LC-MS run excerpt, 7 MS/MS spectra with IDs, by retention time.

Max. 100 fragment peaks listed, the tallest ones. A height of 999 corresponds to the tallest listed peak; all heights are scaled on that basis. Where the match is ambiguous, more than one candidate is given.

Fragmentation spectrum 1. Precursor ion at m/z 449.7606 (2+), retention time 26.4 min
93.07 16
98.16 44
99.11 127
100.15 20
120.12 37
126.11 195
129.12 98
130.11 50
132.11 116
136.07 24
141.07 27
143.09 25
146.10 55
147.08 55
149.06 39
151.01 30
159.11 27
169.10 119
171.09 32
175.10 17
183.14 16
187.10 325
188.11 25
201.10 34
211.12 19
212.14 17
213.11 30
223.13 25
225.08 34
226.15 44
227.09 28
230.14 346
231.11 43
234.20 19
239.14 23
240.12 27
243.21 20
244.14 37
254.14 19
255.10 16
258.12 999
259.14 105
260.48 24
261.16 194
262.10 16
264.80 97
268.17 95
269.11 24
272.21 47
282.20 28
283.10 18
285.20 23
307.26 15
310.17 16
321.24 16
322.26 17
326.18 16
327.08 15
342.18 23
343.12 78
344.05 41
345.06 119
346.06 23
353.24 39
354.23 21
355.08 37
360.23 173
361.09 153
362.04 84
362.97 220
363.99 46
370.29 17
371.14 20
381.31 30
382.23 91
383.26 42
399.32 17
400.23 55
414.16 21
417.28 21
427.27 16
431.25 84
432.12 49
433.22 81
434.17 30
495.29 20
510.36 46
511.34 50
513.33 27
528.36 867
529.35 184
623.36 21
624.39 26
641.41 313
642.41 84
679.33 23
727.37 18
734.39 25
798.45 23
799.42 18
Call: AWIPAVNK (confidence 99%)
Annotation: y1 = 147.08, y2 = 261.16, y3 = 360.23, y4 = 431.25, y5 = 528.36, y5++ = 264.80, y6 = 641.41, b2 = 258.12, y1-H2O = 129.12, y2-NH3 = 244.14, y3-H2O = 342.18, y6-NH3 = 624.39, b2-H2O = 240.12, b3-H2O = 353.24, b7-H2O = 734.39, a2 = 230.14, Imm-W = 159.11, y5 M+1 = 529.35, y6 M+1 = 642.41

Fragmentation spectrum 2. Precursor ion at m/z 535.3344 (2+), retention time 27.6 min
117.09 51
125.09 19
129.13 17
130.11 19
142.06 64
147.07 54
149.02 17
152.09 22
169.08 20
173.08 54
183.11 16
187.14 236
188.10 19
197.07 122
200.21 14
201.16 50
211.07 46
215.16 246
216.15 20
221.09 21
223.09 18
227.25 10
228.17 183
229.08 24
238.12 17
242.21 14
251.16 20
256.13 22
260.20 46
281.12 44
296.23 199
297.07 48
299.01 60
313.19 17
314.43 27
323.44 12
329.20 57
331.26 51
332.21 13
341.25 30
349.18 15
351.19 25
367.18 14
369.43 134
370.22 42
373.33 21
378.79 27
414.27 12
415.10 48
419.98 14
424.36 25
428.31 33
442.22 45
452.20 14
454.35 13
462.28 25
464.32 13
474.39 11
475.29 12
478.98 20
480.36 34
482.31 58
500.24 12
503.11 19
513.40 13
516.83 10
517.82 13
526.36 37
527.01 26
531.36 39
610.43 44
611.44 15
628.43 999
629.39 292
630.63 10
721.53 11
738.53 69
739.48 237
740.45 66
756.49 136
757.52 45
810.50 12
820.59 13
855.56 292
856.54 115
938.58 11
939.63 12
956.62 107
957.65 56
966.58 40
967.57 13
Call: LTVQPGTIIK (confidence 99%)
Annotation: y1 = 147.07, y2 = 260.20, y3 = 373.33, y5 = 531.36, y6 = 628.43, y7 = 756.49, y7++ = 378.79, y8 = 855.56, y8++ = 428.31, y9 = 956.62, b2 = 215.16, b4 = 442.22, y6-H2O = 610.43, y7-H2O = 738.53, y7-NH3 = 739.48, b2-H2O = 197.07, b3-H2O = 296.23, b4-H2O = 424.36, a2 = 187.14, precursor-H2O++ = 526.36, y6 M+1 = 629.39, y7-NH3 M+1 = 740.45, y7 M+1 = 757.52, y8 M+1 = 856.54, y9 M+1 = 957.65

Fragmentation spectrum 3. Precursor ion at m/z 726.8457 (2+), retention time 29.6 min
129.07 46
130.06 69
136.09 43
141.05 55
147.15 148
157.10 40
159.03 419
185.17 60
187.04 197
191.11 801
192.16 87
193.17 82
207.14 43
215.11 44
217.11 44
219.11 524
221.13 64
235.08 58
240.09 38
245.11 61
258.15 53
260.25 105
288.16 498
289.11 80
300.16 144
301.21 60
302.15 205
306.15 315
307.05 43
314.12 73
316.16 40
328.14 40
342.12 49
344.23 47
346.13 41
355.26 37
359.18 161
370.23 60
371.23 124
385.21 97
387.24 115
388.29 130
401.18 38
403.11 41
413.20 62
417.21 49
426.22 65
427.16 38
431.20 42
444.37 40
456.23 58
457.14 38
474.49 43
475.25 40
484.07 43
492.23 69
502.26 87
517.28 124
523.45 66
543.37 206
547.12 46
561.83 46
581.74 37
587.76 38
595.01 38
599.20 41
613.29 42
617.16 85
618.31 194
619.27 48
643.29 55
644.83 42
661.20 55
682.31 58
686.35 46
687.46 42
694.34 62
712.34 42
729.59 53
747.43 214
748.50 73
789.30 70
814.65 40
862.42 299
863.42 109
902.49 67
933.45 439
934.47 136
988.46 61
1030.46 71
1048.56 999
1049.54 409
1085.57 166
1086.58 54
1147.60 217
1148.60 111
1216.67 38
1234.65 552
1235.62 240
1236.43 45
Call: AFSVDADETEQLK (confidence 99%)
Annotation: y1 = 147.15, y2 = 260.25, y3 = 388.29, y4 = 517.28, y5 = 618.31, y6 = 747.43, y7 = 862.42, y8 = 933.45, y9 = 1048.56, y10 = 1147.60, y11 = 1234.65, b2 = 219.11, b3 = 306.15, y1-NH3 = 130.06, y3-H2O = 370.23, y3-NH3 = 371.23, y9-H2O = 1030.46, y11-H2O = 1216.67, b3-H2O = 288.16, b4-H2O = 387.24, b5-H2O = 502.26, a2 = 191.11, a5 = 492.23, y5 M+1 = 619.27, y6 M+1 = 748.50, y7 M+1 = 863.42, y8 M+1 = 934.47, y9 M+1 = 1049.54, y10 M+1 = 1148.60, y11 M+1 = 1235.62

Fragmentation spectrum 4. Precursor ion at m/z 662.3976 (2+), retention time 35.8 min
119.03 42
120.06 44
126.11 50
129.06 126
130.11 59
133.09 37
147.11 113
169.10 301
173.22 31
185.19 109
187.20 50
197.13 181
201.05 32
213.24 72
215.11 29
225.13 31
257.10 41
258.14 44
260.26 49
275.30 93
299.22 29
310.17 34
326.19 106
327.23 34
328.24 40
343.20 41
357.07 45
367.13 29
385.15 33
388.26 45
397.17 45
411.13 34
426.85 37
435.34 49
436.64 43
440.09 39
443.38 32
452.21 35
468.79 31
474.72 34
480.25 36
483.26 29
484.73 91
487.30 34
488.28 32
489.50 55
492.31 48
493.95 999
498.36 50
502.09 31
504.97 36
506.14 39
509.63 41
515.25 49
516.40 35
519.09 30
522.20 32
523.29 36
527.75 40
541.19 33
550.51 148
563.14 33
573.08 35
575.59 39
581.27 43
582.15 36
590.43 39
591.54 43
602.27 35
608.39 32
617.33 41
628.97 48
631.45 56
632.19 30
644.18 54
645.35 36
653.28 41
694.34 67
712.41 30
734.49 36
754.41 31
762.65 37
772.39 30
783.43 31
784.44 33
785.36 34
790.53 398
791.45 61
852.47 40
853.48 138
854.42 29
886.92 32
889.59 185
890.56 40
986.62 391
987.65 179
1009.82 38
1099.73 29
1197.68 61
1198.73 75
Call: [Gln->pyro-Glu]-QILPVEATTIKK (confidence 99%)
Annotation: y1 = 147.11, y2 = 275.30, y3 = 388.26, y4 = 489.50, y5 = 590.43, y7 = 790.53, y8 = 889.59, y9 = 986.62, y9++ = 493.95, y10 = 1099.73, y10++ = 550.51, b2 = 225.13, b4 = 435.34, b7 = 734.49, y1-H2O = 129.06, a2 = 197.13, a3 = 310.17, y7 M+1 = 791.45, y8 M+1 = 890.56, y9 M+1 = 987.65

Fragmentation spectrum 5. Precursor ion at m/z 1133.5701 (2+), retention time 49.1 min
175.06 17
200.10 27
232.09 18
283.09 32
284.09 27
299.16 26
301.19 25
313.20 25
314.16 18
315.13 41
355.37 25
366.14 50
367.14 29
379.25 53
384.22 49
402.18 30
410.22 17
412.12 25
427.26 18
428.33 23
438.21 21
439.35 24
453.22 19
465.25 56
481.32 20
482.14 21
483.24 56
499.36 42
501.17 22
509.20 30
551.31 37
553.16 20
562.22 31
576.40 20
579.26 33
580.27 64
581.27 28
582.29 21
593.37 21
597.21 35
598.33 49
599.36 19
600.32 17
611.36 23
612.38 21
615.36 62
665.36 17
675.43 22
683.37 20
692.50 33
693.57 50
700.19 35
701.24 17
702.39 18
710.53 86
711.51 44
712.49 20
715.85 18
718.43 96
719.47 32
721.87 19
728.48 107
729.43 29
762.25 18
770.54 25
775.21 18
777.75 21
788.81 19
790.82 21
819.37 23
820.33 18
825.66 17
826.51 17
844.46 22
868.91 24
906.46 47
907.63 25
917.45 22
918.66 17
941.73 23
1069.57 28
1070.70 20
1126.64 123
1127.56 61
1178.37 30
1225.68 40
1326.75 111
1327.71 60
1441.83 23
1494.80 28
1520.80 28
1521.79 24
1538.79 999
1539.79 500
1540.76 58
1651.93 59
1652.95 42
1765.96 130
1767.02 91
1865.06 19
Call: AGATTVNIPDTVGYSTPLEFGR (confidence 99%)
Annotation: y3 = 379.25, y6 = 718.43, y7 = 819.37, y8 = 906.46, y9 = 1069.57, y10 = 1126.64, y11 = 1225.68, y12 = 1326.75, y13 = 1441.83, y14 = 1538.79, y15 = 1651.93, y16 = 1765.96, b3 = 200.10, b4 = 301.19, b5 = 402.18, b7 = 615.36, b8 = 728.48, b5-H2O = 384.22, b6-H2O = 483.24, b7-NH3 = 598.33, b8-H2O = 710.53, b7-NH3 M+1 = 599.36, y6 M+1 = 719.47, b8 M+1 = 729.43, y8 M+1 = 907.63, y9 M+1 = 1070.70, y10 M+1 = 1127.56, y12 M+1 = 1327.71, y14 M+1 = 1539.79, y15 M+1 = 1652.95, y16 M+1 = 1767.02

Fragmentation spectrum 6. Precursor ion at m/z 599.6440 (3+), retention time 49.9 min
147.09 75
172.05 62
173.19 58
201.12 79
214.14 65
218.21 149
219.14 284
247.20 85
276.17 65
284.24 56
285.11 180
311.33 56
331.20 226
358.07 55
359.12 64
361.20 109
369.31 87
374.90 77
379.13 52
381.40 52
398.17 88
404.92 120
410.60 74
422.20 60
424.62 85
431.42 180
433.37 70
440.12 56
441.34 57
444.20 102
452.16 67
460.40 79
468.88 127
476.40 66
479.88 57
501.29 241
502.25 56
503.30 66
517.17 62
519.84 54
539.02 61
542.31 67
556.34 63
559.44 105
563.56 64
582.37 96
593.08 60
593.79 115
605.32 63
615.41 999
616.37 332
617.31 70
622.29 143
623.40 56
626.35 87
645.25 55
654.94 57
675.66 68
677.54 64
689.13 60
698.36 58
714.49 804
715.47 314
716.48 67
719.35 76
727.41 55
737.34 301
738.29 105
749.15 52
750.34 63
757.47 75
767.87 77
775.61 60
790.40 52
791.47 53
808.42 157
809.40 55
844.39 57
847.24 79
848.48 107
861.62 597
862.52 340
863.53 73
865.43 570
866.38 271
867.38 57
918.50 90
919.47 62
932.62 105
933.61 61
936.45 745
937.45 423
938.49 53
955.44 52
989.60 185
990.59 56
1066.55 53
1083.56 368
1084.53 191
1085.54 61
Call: KYSNEDAGAFVNGLLAK (confidence 99%)
Annotation: y2 = 218.21, y3 = 331.20, y5 = 501.29, y6 = 615.41, y7 = 714.49, y8 = 861.62, y8++ = 431.42, y9 = 932.62, y10 = 989.60, b4++ = 247.20, b5 = 622.29, b6 = 737.34, b6++ = 369.31, b7 = 808.42, b7++ = 404.92, b8 = 865.43, b8++ = 433.37, b9 = 936.45, b9++ = 468.88, b10 = 1083.56, b10++ = 542.31, y2-NH3 = 201.12, b3-H2O = 361.20, b5-NH3 = 605.32, b6-H2O = 719.35, precursor-H2O+++ = 593.79, y5 M+1 = 502.25, y6 M+1 = 616.37, b5 M+1 = 623.40, y7 M+1 = 715.47, b6 M+1 = 738.29, b7 M+1 = 809.40, y8 M+1 = 862.52, b8 M+1 = 866.38, y9 M+1 = 933.61, b9 M+1 = 937.45, y10 M+1 = 990.59, b10 M+1 = 1084.53

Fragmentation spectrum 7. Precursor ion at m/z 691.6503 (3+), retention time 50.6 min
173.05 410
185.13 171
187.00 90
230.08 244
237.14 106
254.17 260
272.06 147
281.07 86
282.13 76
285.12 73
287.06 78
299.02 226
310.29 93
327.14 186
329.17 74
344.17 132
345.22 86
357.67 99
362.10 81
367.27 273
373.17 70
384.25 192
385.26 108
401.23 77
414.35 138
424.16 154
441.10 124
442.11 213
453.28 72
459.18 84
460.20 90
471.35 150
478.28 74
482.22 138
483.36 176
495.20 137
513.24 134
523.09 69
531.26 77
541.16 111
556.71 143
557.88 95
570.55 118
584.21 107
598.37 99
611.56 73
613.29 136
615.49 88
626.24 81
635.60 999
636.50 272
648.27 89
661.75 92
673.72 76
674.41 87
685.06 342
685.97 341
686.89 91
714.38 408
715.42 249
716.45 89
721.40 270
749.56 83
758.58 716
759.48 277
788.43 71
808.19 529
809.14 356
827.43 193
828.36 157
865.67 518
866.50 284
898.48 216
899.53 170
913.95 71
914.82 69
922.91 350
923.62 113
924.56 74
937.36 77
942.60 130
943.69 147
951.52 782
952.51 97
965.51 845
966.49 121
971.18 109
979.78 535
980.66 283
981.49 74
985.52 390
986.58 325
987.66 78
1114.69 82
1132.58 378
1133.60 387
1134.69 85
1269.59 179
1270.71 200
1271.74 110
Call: DGGNDVFVHFSAITMDGYK (confidence 99%)
Annotation: y2 = 310.29, y3 = 367.27, y4 = 482.22, y5 = 613.29, y6 = 714.38, y6++ = 357.67, y7 = 827.43, y7++ = 414.35, y8 = 898.48, y9 = 985.52, y10 = 1132.58, y11 = 1269.59, y11++ = 635.60, y12++ = 685.06, y13++ = 758.58, y14++ = 808.19, y15++ = 865.67, y16++ = 922.91, y18++ = 979.78, b2 = 173.05, b3 = 230.08, b4 = 344.17, b5 = 459.18, b9++ = 471.35, b4-NH3 = 327.14

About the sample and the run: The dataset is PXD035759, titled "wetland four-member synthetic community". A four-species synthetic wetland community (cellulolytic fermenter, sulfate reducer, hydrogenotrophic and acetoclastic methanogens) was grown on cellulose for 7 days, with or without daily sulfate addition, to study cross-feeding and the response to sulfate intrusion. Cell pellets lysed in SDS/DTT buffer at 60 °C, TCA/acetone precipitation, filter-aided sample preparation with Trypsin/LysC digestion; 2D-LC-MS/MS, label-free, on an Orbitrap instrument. Digestion enzyme: trypsin. For these measurements the instrument was LTQ Orbitrap Elite and fragmentation was done by HCD. Low-resolution MS/MS; allow 0.5 m/z on fragment masses.